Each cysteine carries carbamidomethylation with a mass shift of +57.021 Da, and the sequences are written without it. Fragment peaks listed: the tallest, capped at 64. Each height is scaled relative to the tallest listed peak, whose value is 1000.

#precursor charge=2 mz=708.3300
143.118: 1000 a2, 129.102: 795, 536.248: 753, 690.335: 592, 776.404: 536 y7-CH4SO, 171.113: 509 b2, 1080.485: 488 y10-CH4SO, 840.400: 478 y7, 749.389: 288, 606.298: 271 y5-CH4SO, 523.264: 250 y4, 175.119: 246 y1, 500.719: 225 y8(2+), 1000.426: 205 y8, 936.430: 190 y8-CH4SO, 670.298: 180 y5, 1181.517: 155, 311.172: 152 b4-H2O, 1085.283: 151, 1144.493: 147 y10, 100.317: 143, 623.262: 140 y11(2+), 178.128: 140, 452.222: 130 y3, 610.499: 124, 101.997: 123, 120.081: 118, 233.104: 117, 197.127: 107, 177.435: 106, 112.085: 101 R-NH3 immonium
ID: GITGSCGLM[+15.9949]ANYR (prob. 0.90)
Formula: C57H94N18O20S2; Theoretical neutral mass: 1414.6333 Da; Explained intensity: 59%; Protein: Malonyl-CoA decarboxylase, mitochondrial (MLYCD, O95822); Species: Homo sapiens; Residues the ladder does not order: G1-I2, G4-S5, G7-L8, N11-Y12

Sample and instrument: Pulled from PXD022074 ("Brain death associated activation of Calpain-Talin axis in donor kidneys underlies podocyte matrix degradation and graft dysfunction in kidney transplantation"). Sample source (organism): Homo sapiens. The proteins underwent trypsin digestion. Spectrometer: Q Exactive HF.